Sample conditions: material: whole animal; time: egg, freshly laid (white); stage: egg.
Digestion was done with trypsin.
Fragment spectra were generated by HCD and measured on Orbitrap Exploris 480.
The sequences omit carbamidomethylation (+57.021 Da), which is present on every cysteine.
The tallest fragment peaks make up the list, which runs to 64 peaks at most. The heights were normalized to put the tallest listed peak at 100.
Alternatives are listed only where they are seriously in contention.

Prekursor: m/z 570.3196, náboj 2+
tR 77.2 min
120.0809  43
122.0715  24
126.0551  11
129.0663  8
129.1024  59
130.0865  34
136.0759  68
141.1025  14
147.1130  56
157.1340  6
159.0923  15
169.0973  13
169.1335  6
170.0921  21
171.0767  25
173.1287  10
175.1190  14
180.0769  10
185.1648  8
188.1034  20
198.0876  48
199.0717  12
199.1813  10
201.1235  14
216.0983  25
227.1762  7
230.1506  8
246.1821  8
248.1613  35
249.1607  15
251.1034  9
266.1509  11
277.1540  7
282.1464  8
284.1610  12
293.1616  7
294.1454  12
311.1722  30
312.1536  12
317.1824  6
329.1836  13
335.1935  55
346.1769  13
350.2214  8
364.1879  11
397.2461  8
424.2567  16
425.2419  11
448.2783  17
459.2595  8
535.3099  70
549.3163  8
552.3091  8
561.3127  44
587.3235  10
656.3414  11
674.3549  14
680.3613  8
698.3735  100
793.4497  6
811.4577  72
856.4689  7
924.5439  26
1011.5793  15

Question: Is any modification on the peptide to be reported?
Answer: No, none.

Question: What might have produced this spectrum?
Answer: QSIWTHLVR (95%)

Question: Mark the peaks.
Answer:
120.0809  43 ?
122.0715  24 ?
126.0551  11 ?
129.0663  8 ?
129.1024  59 ?
130.0865  34 ?
136.0759  68 ?
141.1025  14 ?
147.1130  56 ?
157.1340  6 ?
159.0923  15 immonium W
169.0973  13 ?
169.1335  6 ?
170.0921  21 ?
171.0767  25 ?
173.1287  10 ?
175.1190  14 y1
180.0769  10 ?
185.1648  8 ?
188.1034  20 a2
198.0876  48 b2-18
199.0717  12 b2-17
199.1813  10 ?
201.1235  14 ?
216.0983  25 b2
227.1762  7 ?
230.1506  8 ?
246.1821  8 ?
248.1613  35 ?
249.1607  15 ?
251.1034  9 ?
266.1509  11 ?
277.1540  7 ?
282.1464  8 ?
284.1610  12 ?
293.1616  7 ?
294.1454  12 ?
311.1722  30 b3-18
312.1536  12 b3-17
317.1824  6 ?
329.1836  13 b3
335.1935  55 ?
346.1769  13 ?
350.2214  8 HLV internal
364.1879  11 ?
397.2461  8 ?
424.2567  16 ?
425.2419  11 ?
448.2783  17 ?
459.2595  8 ?
535.3099  70 ?
549.3163  8 ?
552.3091  8 ?
561.3127  44 parent-18(2+)
587.3235  10 ?
656.3414  11 ?
674.3549  14 ?
680.3613  8 ?
698.3735  100 ?
793.4497  6 y6-18
811.4577  72 y6
856.4689  7 ?
924.5439  26 y7
1011.5793  15 y8

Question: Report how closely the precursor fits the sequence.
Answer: Taking 570.3196 as the calculated m/z, the error equals -0.1 ppm.

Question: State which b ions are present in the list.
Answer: b2 and b3.

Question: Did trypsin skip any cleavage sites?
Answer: Missed sites: 0.